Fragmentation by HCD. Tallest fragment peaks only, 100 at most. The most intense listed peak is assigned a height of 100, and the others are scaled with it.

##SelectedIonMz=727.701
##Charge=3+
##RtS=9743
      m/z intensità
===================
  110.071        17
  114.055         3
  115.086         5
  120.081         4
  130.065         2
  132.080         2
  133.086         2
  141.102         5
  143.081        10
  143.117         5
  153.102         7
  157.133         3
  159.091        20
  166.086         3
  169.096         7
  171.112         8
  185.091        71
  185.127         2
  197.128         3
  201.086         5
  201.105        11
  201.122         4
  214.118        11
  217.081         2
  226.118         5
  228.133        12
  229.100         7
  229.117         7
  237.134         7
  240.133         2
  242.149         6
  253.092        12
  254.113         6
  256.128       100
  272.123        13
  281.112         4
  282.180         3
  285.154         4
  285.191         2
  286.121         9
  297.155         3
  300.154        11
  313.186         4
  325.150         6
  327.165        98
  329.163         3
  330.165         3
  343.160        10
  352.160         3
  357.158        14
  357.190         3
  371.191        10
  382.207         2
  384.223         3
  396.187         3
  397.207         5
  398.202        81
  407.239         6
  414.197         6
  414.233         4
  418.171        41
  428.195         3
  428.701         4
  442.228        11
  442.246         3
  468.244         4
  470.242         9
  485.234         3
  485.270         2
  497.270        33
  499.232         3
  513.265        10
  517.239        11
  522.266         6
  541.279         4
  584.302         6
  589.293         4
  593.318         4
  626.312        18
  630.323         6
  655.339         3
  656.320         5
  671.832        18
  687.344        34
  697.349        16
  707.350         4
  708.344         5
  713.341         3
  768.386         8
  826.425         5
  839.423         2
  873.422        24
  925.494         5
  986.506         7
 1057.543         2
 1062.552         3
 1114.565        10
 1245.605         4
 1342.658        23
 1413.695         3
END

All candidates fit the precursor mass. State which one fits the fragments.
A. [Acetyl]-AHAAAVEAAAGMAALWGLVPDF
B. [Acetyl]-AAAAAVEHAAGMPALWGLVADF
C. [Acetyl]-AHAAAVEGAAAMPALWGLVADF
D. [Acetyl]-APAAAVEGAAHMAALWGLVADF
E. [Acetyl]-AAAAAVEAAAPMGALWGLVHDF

[Acetyl]-AAAAAVEAAAPMGALWGLVHDF, choice E. Totals of matched b and y ions: 3 for A, 9 for B, 3 for C, 4 for D and 25 for E.

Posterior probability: 0.99
Interpreted peaks: 256.128 [b3], 327.165 [b4], 398.202 [b5], 185.091 [b2], 418.171 [y3], 687.344 [y6], 497.270 [b6], 873.422 [y7], 1342.658 [y12], 159.091 [Imm-W], 671.832 [y12²⁺], 626.312 [b7], 110.071 [Imm-H], 697.349 [b8], 357.158 [int APMG], 272.123 [int EAA], 253.092 [int HD], 228.133 [a3], 517.239 [y4], 201.105 [int PM-CO], 214.118 [int AAA], 300.154 [int AVE], 371.191 [int AAVE], 343.160 [int EAAA], 143.081 [int AA], 1114.565 [y10], 470.242 [int PMGAL], 286.121 [int PMG], 768.386 [b9], 171.112 [int AV], 229.100 [int PM], 986.506 [y8], 169.096 [int AP], 229.117 [int VE], 237.134 [int VH], 242.149 [int AAV], 254.113 [int EAA-H2O], 630.323 [y5], 407.239 [int GLVH], 143.117 [int AV-CO], 201.086 [int EA], 115.086 [int AA-CO], 656.320 [int PMGALW], 141.102 [int AP-CO], 313.186 [int AAAV], 285.154 [int AAAA], 120.081 [Imm-F], 281.112 [y2], 201.122 [int VE-CO], 1245.605 [y11], 707.350 [y13²⁺], 157.133 [int AL-CO], 1413.695 [y13], 166.086 [y1], 499.232 [y4-H2O], 352.160 [int VHD], 114.055 [b1], 357.190 [int LWG], 1057.543 [y9], 240.133 [int AAP], 185.127 [int AL], 839.423 [b10]